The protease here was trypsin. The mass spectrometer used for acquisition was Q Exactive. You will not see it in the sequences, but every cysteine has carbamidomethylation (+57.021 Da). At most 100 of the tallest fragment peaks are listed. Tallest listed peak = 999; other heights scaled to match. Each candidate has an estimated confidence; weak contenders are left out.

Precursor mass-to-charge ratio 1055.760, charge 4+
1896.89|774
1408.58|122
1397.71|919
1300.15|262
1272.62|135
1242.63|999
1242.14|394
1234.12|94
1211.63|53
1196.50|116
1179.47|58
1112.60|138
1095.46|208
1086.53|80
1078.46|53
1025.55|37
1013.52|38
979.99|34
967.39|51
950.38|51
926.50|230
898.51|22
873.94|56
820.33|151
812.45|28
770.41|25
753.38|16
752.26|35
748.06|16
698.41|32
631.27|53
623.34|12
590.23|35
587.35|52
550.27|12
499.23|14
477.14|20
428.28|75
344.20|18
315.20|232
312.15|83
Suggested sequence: MVLSCNDFQTTEPVDPTIFKPLGNNECSVNNGNVIPAK
Match confidence: 0.90
Other contenders: none close
Monoisotopic mass: 4219.0024 Da
Matched intensity: 86%
Bonds covered: 17 of 37
Neutral mass: 4219.011 Da
Order taken from the database: M1-L3, S4-D7, T11-E12, P13-D15, P16-I18, F19-K20, P21-E26, G32-V34, P36-K38
Ion assignments: internal PVD (312.15) | y3 (315.20) | b3 (344.20) | y4 (428.28) | internal SCND (477.14) | internal PTIFK (587.35) | y7 (698.41) | y8 (812.45) | b7 (820.33) | y9 (926.50) | b8-NH3 (950.38) | b8 (967.39) | y10 (1025.55) | y20++ (1086.53) | b9 (1095.46) | y11 (1112.60) | b10-NH3 (1179.47) | b10 (1196.50) | y23++ (1242.14) | y23++ 13C (1242.63) | y12 (1272.62) | y26++ (1397.71) | b12-H2O (1408.58) | y18 (1896.89)